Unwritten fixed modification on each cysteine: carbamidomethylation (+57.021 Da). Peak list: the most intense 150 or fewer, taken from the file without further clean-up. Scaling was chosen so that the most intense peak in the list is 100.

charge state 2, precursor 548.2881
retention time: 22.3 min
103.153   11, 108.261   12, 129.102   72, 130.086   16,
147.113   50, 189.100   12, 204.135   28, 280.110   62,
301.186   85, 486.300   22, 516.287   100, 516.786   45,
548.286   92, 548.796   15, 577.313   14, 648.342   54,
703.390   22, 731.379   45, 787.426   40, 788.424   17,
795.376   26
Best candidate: RTYVGAM(ox)PGK [good, 90%]
Monoisotopic mass: 1094.5543 Da
Intensity explained: 75%
Backbone bonds with an ion: 5 of 9
Source protein: Lon protease homolog, mitochondrial (LONP1, P36776)
Protein positions: 563-572
Protein's organism: Homo sapiens
Fragment ions:
y1-H2O	129.10
y1-NH3	130.09
y1	147.11
y2	204.14
y3	301.19
precursor-CH4SO^2+	516.29
precursor-CH4SO^2+ isotope	516.79
precursor^2+	548.29
b5	577.31
b6	648.34
b7-CH4SO	731.38
b7	795.38

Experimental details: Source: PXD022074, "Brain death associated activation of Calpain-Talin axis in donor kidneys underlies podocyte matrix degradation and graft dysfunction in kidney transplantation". Organism(s): Homo sapiens. Sample details: run type: fraction series; material: kidney cortex biopsy, pooled; fraction: gel slice 07. Digestion protease: trypsin. Instrument of acquisition: Q Exactive HF.